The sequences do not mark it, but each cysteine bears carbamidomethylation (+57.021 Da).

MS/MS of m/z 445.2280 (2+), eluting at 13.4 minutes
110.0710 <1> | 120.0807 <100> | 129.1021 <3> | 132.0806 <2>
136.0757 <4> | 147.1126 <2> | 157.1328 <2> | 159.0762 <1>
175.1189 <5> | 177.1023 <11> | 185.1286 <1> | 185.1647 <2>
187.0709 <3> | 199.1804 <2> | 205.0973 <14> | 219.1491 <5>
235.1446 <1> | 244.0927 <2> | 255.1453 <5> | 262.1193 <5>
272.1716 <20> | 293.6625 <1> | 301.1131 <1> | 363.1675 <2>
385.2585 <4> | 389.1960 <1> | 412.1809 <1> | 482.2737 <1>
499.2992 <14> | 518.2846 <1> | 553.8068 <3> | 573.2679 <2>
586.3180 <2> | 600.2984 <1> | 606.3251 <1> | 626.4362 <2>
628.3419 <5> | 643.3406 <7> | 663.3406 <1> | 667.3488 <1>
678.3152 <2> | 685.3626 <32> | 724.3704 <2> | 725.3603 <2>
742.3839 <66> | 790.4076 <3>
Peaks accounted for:
mz,ion
120.0807,imm. F
742.3839,y_7
685.3626,y_6
272.1716,y_2
499.2992,y_4
205.0973,b_2
177.1023,a_2
175.1189,y_1
628.3419,y_5
262.1193,b_3
255.1453,y_2-NH3
385.2585,y_3
187.0709,int GE
724.3704,y_7-H2O
725.3603,y_7-NH3
244.0927,int EN
667.3488,y_6-H2O
301.1131,int GEN
159.0762,int GE-CO
482.2737,y_4-NH3
Peptide: FGGENIPR
Certainty: confident, 99%
Mods: none
Intensity explained: 84%
Backbone bonds with an ion: 7 of 7
Stretches of unproven order: none

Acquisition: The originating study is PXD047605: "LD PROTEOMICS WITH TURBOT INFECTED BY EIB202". Derived from Scophthalmus maximus. Experimental condition: material: liver lipid droplets; time: 48 hours post-injection; treatment: PBS injection (control). Proteins were proteolysed with trypsin. Note that the data were acquired on Q Exactive HF with HCD fragmentation.